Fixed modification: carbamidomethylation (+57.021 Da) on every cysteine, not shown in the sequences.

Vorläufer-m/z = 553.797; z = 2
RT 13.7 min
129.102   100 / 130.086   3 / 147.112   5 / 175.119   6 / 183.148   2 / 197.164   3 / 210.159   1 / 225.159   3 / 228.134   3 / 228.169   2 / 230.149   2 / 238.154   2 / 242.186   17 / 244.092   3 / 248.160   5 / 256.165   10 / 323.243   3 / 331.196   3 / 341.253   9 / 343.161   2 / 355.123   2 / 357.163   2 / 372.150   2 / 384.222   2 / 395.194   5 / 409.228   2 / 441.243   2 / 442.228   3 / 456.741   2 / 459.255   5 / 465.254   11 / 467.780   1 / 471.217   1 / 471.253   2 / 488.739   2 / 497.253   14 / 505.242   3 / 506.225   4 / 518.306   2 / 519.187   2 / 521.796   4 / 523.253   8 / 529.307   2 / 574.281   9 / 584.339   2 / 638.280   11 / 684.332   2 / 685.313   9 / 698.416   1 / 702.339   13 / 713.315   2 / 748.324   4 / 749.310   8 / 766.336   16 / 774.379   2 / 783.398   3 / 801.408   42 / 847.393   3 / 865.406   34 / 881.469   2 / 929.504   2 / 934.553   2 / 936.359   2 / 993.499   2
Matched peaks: 129.102 [y1-H2O], 130.086 [y1-NH3], 147.112 [y1], 225.159 [b2-NH3], 230.149 [y2-H2O], 242.186 [b2], 248.160 [y2], 323.243 [b3-H2O], 331.196 [y3-CH4SO], 341.253 [b3], 343.161 [int(VQD)], 372.150 [int(QDQ)], 395.194 [y3], 459.255 [y4-CH4SO], 465.254 [y8-CH4SO 2+], 471.217 [int(VQDQ)], 471.253 [int(KVQD)], 488.739 [y8-NH3 2+], 497.253 [y8 2+], 505.242 [y4-H2O], 506.225 [y4-NH3], 519.187 [int(QDQM(ox))], 521.796 [parent-CH4SO 2+], 523.253 [y4], 574.281 [y5-CH4SO], 584.339 [b5], 638.280 [y5], 702.339 [y6-CH4SO], 748.324 [y6-H2O], 749.310 [y6-NH3], 766.336 [y6], 801.408 [y7-CH4SO], 847.393 [y7-H2O], 865.406 [y7], 929.504 [y8-CH4SO], 993.499 [y8]
First choice: LKVQDQM(ox)TK
How sure: 99%
Elemental formula: C46H83N13O16S
Theoretical neutral mass: 1105.5801 Da
Bond coverage: 8 of 8
Measured neutral mass: 1105.579 Da

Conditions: Material from Homo sapiens was analysed. Conditions of this sample: clinical group: histologically normal; time: fetal; material: gut; extract: basic reversed-phase peptide fractionation; method: basic reversed-phase fractionation, LTQ Orbitrap Elite; fraction: 17. Protein cleavage by trypsin. Fragmentation was carried out by HCD.